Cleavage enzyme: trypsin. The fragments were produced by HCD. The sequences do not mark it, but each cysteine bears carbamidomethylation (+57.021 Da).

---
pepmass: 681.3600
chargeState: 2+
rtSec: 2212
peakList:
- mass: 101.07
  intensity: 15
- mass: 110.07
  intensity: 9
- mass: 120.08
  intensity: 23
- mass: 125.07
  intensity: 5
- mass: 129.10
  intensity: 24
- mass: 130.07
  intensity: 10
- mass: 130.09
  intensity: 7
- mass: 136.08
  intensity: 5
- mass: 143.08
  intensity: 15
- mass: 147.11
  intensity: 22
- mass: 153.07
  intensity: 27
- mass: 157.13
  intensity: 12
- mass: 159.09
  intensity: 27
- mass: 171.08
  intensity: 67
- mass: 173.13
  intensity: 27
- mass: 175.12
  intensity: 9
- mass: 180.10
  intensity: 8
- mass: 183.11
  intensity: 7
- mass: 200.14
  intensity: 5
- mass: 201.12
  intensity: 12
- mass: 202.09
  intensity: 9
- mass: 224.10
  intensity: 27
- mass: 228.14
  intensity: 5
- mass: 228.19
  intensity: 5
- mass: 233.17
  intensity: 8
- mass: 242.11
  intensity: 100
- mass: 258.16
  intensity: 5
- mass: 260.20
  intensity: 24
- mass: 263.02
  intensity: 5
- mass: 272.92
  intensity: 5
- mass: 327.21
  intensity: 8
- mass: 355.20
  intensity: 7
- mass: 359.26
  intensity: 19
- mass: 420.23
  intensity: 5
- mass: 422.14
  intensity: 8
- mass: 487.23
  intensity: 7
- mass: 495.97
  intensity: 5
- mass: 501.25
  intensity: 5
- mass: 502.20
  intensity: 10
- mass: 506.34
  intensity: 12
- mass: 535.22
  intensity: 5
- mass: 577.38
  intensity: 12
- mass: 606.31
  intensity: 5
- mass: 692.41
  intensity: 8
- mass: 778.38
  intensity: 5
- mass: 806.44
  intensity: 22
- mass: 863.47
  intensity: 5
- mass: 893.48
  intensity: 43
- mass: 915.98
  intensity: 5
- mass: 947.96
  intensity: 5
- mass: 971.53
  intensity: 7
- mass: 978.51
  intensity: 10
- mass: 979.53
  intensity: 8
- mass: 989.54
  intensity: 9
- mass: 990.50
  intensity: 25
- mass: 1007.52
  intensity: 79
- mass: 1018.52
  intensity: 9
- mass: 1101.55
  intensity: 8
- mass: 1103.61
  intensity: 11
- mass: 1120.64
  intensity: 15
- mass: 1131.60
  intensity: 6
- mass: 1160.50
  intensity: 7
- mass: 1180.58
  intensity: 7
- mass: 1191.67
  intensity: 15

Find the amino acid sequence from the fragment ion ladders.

Taking the precursor at m/z 681.3600 with its charge of 2+, we get a neutral mass of 1360.705 Da.

y series read C-terminus first; origin at water plus a proton (19.018):
y1 147.11: +128.09 = K
y2 260.20: +113.09 = L/I
y3 359.26: +99.06 = V
y4 506.34: +147.08 = F
y5 577.38: +71.04 = A
y6 692.41: +115.03 = D
y7 806.44: +114.03 = N
y8 893.48: +87.04 = S
y9 1007.52: +114.04 = N
Subtract the last y ion from the whole peptide (MH+): 354.19 = unidentified residues

Reading the b ions from the N-terminus, with a proton (1.007) as the start:
b ion 171.08: +170.07 = unidentified residues
b ion 242.11: +71.03 = A
b ion 355.20: +113.09 = L/I

That gives [gap 170.07]ALNSNDAFVLK; these steps do not settle the rest. Read L as L or I.

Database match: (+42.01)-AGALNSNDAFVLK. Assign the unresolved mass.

The gap of 170.07 is (+42.01)-AG, calculated 170.069.
Total: 1360.699 Da calculated, 1360.705 Da from the precursor.

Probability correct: 99%
Fragment matches: {"Imm-F": 120.08, "y1-H2O": 129.10, "y1-NH3": 130.09, "a2": 143.08, "y1": 147.11, "b2-H2O": 153.07, "b2": 171.08, "int LN-CO": 200.14, "b3-H2O": 224.10, "int LN": 228.14, "b3": 242.11, "y2": 260.20, "a4": 327.21, "b4": 355.20, "y3": 359.26, "y4": 506.34, "y5": 577.38, "y6": 692.41, "y7": 806.44, "y8": 893.48, "y9-NH3": 990.50, "y9": 1007.52}